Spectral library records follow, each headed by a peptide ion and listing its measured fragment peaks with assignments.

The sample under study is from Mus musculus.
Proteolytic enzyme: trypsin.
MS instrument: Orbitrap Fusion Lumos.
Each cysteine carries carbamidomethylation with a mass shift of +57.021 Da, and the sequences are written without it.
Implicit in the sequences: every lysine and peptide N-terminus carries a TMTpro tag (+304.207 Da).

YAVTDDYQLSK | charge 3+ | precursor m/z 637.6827
110.071 29
115.086 3
119.049 4
120.080 15
136.075 70 imm. Y
155.081 3
157.133 3
158.092 4
159.076 3
159.091 7
167.081 4
167.092 3
173.128 4
173.149 4
175.118 26
175.156 3
181.097 4
181.579 3
183.112 6
183.149 4
197.128 6
199.071 3
200.139 7
201.123 5
212.139 3
213.086 5
214.155 3
217.081 6
228.134 4
230.170 47
232.176 8
248.193 5
250.138 4
251.102 6
254.151 5
271.172 5
292.128 4
305.214 43 intact tag
320.225 8
321.211 7
322.240 4
323.224 37
324.191 6
332.108 13 int TDD
338.181 13
348.255 4
376.250 7
388.287 12
390.303 5
392.245 10
404.280 9
418.298 14
433.272 23
434.255 5
440.282 6 a1
442.273 4
451.319 100 y1
467.224 5
468.277 20 b1
473.282 10
505.329 9
508.340 5
520.305 5
522.356 9
532.340 5
538.350 52 y2
539.313 47 b2
546.356 19
548.371 7
564.403 9
580.361 6
586.366 12
591.379 4
610.386 5 a3
619.372 16
651.434 23 y3
659.440 12
679.427 7
687.396 5
699.450 3
700.453 5
706.404 6
712.856 6
739.427 6 b4
762.466 5 y4-NH3
779.492 3 y4
785.482 6
792.511 3
808.447 3
854.456 8 b5
937.492 4
969.481 62 b6
1099.520 6
1102.524 3
1104.548 4 a7
1114.530 12 b7-H2O
1117.541 51
1118.646 5
1132.540 6 b7
1209.711 5
Estimated probability: 99%

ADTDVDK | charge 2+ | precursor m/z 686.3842
110.071 6
112.087 2
115.086 2
116.071 2
120.081 4
136.076 2
136.112 1
137.109 3
158.092 7
173.149 3
175.119 15
175.156 2
176.116 2
176.159 2
178.166 2
181.060 2
188.123 2
222.157 3
226.119 2
228.097 2
230.113 2
230.170 30
232.140 2
232.177 5
239.095 2
244.140 3
245.124 6
262.151 100
277.205 3
281.178 3
304.230 2
305.214 21 intact tag
319.193 2
321.209 10
323.225 2
333.210 3
348.256 5 a1
359.028 5
360.150 4
361.025 4
376.251 11 b1
377.177 7
387.199 2
388.287 8
392.246 6
416.210 3
440.282 4
442.273 2
451.319 38 y1
468.277 12
472.303 17
475.285 3
475.314 2
476.318 4
490.260 2
491.277 16 b2
491.305 3
493.293 5
566.346 9 y2
587.350 4
592.321 3 b3
598.387 3
615.345 6
624.333 4
656.271 2
665.413 8 y3
668.402 25
677.375 2 prec-H2O^2
705.385 2
707.351 27 b4
748.359 2
752.393 2
753.395 3
778.423 2 a5
780.441 3 y4
781.352 3
806.422 6 b5
834.420 2
881.429 3
881.489 5 y5
882.437 5
884.370 2
921.446 14 b6
939.455 3
995.515 2
996.517 4 y6
1026.411 4
1067.552 3
1110.546 3
1124.584 2
1142.591 3
1196.618 3
1199.632 2
1211.634 2
1212.532 2
1212.620 4
1214.556 11
1214.637 12
1216.546 2
1216.636 16
Estimated probability: 99%